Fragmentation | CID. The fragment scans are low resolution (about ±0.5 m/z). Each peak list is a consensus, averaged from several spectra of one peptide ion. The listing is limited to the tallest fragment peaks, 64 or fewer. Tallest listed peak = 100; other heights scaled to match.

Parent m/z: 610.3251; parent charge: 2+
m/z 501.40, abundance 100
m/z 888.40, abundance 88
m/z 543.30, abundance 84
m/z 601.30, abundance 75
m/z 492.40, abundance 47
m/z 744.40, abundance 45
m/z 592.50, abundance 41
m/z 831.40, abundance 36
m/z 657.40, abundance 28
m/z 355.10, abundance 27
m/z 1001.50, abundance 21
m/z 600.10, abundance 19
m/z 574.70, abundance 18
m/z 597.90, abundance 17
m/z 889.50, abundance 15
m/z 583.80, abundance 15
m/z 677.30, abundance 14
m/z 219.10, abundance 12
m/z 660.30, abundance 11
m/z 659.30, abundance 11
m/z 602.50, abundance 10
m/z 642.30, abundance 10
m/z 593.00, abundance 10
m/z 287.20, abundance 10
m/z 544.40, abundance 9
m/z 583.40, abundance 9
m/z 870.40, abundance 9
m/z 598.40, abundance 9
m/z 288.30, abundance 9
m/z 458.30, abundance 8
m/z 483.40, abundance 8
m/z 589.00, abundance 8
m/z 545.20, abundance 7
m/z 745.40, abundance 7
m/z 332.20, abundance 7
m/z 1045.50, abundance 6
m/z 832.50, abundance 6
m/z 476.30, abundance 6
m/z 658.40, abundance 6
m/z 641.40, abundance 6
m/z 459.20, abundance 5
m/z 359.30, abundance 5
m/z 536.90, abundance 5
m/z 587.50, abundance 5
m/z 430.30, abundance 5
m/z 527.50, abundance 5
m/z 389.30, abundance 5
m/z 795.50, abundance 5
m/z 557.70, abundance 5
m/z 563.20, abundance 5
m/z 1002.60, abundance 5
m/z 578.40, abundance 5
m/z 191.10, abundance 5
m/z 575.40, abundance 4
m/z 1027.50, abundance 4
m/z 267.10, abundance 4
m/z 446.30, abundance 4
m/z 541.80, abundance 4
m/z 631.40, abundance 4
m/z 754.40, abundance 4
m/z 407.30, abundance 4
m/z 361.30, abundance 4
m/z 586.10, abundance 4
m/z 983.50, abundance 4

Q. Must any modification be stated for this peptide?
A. No modification to report.

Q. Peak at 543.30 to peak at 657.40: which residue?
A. A gap of 114.10 fits asparagine (N), residue mass 114.04.

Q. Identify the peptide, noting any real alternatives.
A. FALGSSNPSALR
Certainty: very strong, 99%

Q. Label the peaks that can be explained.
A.
191.10 → a(2)
219.10 → b(2)
332.20 → b(3)
359.30 → y(3)
361.30 → a(4)
389.30 → b(4)
446.30 → y(4)
458.30 → b(5)-H2O
476.30 → b(5)
492.40 → y(10)-H2O 2+
501.40 → y(10) 2+
536.90 → y(11) 2+
543.30 → y(5)
544.40 → y(5) isotope
563.20 → b(6)
601.30 → prec-H2O 2+
657.40 → y(6)
658.40 → y(6) isotope
659.30 → b(7)-H2O
660.30 → b(7)-NH3
677.30 → b(7)
744.40 → y(7)
745.40 → y(7) isotope
831.40 → y(8)
832.50 → y(8) isotope
870.40 → y(9)-H2O
888.40 → y(9)
889.50 → y(9) isotope
983.50 → y(10)-H2O
1001.50 → y(10)
1002.60 → y(10) isotope
1027.50 → b(11)-H2O
1045.50 → b(11)

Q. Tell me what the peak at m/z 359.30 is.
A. The m/z 359.30 peak is y(3), meaning the last 3 residues (ALR), charge 1+.

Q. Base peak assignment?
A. The signal at m/z 501.40 is annotated y(10) 2+: the last 10 residues (LGSSNPSALR), charge 2+.

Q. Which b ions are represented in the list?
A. b2, b3, b4, b5, b6, b7 and b11.

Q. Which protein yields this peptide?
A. Cell division cycle protein 48 (cdc48, Q9P3A7), residues 474 to 485.